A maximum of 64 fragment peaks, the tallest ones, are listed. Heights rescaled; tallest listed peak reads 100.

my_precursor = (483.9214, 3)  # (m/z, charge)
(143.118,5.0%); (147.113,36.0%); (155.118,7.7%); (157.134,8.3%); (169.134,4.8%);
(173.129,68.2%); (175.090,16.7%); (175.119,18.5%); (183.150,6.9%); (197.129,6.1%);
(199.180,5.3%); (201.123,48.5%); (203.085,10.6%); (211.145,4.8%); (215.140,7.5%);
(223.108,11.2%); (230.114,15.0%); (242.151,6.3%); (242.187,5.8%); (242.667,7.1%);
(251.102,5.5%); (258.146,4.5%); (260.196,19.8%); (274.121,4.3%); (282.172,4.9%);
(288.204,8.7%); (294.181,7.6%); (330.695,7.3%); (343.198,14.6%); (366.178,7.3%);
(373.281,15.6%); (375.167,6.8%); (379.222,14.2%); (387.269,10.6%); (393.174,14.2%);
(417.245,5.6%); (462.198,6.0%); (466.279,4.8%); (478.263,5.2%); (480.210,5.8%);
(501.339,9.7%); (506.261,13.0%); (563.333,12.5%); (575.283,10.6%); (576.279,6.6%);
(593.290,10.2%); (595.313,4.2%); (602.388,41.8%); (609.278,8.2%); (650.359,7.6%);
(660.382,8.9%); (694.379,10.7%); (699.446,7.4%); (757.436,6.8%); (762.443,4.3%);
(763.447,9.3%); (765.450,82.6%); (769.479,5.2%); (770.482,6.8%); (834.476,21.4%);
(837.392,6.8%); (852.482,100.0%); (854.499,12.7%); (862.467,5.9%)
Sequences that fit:
#1 VEHWGLDEPVLR (prob. 0.90)
Mods: none | Monoisotopic mass: 1448.7412 Da | Error: +0.8 ppm | Bond coverage: 7 of 11 | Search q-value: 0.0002 | Residues the ladder does not order: V1-H3, W4-G5, L6-D7
Fragment assignments: 201.123 is a2, 175.119 is y1, 387.269 is y3, 288.204 is y2, 609.278 is b5, 366.178 is b3, 242.667 is y4 2+, 837.392 is b7

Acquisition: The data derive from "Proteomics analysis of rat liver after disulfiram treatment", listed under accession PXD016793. Species sampled: Rattus norvegicus. Recorded for this sample: strain: Sprague-Dawley; material: liver; treatment: disulfiram; dose: 100 mg/kg body weight; medium: standard diet; time: 12 weeks. The enzyme used for digestion was trypsin. Mass spectrometer Q Exactive, fragmentation HCD.